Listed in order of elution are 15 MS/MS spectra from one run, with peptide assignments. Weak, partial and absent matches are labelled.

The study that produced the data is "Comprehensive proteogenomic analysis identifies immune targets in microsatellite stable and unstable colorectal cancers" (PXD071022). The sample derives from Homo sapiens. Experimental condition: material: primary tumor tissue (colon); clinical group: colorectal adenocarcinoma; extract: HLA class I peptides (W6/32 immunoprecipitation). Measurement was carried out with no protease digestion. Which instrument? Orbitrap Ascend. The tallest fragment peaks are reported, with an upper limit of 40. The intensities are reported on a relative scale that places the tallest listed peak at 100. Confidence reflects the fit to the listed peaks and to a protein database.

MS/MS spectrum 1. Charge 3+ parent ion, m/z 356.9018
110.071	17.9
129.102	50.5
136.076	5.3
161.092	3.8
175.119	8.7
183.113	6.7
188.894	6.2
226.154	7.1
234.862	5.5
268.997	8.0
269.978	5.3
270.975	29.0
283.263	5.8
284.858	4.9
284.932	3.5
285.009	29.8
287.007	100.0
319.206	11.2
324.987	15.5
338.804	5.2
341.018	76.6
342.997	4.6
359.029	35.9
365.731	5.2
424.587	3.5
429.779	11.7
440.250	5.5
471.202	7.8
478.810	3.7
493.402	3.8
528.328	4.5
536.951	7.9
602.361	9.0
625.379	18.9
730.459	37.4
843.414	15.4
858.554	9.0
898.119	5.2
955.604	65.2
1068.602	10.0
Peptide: IPKKVRKEA
Match confidence: 90%
Modified residues: none | Neutral mass: 1067.684 Da
Fragment ions:
319.206 → y8+++
365.731 → y6++
429.779 → y7++
602.361 → y5
730.459 → y6
858.554 → y7
955.604 → y8

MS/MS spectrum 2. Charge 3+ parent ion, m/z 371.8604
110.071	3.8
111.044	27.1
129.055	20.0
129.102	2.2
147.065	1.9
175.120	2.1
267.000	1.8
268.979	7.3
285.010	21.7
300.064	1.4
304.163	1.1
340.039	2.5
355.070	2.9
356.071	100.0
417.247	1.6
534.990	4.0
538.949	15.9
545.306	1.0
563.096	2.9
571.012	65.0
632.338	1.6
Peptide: HSEKSQIER
Match confidence: 90%
Modified residues: none | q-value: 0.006 | Protein: Probable ATP-dependent RNA helicase DDX59 (DDX59, Q5T1V6) | Neutral mass: 1112.559 Da
Fragment ions:
110.071 → imm. H
175.120 → y1
304.163 → y2
417.247 → y3
545.306 → y4
632.338 → y5

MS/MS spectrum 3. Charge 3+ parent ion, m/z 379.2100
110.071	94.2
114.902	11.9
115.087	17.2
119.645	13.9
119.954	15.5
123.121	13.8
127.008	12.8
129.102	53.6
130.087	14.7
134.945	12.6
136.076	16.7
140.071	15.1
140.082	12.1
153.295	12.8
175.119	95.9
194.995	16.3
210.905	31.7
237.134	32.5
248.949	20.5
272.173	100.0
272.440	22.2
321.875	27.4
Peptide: not identified
Neutral mass: 1134.608 Da

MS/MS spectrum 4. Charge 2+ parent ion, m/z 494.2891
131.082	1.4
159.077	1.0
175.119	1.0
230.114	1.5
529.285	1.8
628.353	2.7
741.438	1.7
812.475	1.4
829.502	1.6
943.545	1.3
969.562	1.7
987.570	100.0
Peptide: GTALSNRIR
Match confidence: 80%
Alternatives: GTASVLQRR, 5%
Different peptides fit this precursor.
Neutral mass: 986.564 Da
Fragment ions for the first candidate:
131.082 → a2
159.077 → b2
175.119 → y1
230.114 → b3
628.353 → y5-NH3
741.438 → y6-NH3
812.475 → y7-NH3
829.502 → y7
987.570 → p

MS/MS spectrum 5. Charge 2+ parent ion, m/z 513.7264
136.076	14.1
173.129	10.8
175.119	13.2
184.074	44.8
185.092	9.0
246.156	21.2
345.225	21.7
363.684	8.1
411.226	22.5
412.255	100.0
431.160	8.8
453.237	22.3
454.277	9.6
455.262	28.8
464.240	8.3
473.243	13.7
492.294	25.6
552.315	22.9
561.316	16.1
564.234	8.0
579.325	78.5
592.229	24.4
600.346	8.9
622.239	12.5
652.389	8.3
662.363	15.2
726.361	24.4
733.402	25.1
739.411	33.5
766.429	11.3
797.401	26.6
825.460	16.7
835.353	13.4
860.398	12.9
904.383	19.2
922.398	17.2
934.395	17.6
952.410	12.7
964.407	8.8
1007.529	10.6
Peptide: no reliable match
Neutral mass: 1025.438 Da
Some peaks fit a peptide that may have been co-isolated: ETAM[Oxidation]SFVAR, charge 2, m/z 514.25; its peaks: y1 175.119, y2 246.156, y3 345.225, y4 492.294, y5 579.325, y6 726.361, y7 797.401

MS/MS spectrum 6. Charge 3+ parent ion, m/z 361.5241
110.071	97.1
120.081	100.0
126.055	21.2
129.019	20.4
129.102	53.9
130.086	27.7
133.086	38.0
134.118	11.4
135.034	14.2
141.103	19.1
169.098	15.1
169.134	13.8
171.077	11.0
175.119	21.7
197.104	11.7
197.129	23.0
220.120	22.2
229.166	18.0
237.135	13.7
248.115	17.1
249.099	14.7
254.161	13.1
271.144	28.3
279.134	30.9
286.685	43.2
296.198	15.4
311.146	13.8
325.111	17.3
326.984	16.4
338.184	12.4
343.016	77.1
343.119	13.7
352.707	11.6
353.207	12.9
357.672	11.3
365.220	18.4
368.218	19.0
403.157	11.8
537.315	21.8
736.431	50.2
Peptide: no reliable match
Neutral mass: 1081.550 Da

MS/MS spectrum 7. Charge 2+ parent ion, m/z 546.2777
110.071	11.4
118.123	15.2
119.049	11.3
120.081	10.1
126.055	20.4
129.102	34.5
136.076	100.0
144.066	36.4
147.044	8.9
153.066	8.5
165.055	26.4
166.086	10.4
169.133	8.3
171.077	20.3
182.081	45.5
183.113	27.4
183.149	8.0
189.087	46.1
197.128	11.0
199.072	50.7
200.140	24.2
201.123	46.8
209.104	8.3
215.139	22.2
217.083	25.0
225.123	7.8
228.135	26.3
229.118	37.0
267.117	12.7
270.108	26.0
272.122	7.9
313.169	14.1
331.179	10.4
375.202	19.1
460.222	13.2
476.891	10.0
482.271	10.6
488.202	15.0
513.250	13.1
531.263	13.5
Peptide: unassigned
Neutral mass: 1090.541 Da

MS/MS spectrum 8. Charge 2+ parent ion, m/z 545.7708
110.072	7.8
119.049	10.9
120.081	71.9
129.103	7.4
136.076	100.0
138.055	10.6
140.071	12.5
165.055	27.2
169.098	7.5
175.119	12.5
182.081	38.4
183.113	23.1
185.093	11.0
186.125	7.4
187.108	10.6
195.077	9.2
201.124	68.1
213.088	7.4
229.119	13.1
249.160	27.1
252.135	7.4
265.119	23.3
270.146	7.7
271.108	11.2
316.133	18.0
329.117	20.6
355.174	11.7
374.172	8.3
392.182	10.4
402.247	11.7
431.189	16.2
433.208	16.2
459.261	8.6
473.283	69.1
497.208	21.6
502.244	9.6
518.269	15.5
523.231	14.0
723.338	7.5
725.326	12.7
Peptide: not identified
Neutral mass: 1089.527 Da

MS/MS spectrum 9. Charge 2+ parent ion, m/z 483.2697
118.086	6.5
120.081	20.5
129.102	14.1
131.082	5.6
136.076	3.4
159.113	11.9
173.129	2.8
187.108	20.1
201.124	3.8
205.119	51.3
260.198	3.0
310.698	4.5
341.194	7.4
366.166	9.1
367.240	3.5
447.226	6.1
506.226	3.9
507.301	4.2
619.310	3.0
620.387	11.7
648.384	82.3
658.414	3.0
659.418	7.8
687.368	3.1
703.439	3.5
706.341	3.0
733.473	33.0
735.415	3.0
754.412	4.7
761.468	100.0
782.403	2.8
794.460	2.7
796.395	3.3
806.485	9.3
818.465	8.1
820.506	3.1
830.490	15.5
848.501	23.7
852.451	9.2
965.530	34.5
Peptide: FDKDLSKL
Match confidence: 90%
Modified residues: none | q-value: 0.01 | Protein: Disheveled-associated activator of morphogenesis 1 (DAAM1, Q9Y4D1) | Neutral mass: 964.525 Da
Fragment ions:
120.081 → imm. F
260.198 → y2
506.226 → b4
619.310 → b5
703.439 → y6
706.341 → b6
818.465 → y7
965.530 → p

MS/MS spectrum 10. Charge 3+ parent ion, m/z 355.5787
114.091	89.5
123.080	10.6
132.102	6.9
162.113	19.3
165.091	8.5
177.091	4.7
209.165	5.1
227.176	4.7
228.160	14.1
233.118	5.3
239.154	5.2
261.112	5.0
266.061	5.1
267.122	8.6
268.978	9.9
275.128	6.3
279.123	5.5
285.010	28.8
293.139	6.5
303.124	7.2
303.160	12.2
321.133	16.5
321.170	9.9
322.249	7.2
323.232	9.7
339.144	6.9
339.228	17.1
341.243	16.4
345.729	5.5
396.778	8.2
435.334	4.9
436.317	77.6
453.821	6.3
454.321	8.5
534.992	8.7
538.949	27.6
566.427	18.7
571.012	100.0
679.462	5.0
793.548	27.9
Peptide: unassigned
Neutral mass: 1063.714 Da

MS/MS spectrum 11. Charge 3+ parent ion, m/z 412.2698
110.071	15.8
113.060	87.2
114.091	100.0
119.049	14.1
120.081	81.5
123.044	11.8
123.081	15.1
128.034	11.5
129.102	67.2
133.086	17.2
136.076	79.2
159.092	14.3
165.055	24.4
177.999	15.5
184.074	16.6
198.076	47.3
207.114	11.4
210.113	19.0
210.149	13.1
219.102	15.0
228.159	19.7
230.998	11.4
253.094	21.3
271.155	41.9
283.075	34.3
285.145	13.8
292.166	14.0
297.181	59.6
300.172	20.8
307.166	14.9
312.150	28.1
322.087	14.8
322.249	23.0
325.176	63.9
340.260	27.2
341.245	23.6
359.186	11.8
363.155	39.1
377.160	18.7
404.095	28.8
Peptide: no reliable match
Neutral mass: 1233.788 Da

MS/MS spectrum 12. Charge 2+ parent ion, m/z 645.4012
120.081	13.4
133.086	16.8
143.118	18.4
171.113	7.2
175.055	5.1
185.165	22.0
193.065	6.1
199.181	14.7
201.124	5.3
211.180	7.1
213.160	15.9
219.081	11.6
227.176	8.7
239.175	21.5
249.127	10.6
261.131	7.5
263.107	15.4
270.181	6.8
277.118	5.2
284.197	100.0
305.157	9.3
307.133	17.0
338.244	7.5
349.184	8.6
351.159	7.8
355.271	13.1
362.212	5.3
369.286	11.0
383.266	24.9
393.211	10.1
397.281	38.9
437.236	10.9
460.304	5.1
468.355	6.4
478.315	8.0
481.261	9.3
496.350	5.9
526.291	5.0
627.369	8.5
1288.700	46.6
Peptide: not identified
Neutral mass: 1288.788 Da

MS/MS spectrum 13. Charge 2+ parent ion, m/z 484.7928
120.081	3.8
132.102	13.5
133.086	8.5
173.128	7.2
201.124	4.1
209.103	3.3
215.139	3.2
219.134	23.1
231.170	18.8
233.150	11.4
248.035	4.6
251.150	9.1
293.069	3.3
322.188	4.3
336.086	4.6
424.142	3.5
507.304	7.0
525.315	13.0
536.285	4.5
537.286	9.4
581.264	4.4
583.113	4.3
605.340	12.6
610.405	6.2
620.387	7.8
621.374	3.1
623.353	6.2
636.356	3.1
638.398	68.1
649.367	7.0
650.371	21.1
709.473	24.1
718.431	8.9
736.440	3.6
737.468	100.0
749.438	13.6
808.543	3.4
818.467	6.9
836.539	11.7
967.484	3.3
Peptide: unidentified
Neutral mass: 967.571 Da

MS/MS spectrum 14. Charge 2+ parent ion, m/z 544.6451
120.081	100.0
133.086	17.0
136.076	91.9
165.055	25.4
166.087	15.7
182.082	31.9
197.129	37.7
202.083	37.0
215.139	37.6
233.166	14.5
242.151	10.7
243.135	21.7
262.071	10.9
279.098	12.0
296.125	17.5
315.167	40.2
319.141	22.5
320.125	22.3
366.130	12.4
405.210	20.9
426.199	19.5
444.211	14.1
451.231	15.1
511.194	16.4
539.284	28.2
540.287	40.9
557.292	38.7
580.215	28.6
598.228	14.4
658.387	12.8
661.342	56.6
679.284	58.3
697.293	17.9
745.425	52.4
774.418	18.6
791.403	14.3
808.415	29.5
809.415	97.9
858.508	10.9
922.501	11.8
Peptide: unknown
Neutral mass: 1087.276 Da

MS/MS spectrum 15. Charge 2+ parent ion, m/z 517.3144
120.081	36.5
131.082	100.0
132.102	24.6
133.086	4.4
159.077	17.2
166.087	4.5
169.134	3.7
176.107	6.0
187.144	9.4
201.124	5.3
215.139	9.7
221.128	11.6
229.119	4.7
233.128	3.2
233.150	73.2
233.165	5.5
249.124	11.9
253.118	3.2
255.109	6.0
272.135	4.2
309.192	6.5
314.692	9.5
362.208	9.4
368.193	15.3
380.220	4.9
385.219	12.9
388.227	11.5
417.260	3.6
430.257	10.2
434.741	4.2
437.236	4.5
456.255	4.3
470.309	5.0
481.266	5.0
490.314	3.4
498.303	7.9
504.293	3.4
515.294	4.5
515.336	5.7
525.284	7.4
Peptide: no reliable match
Neutral mass: 1032.614 Da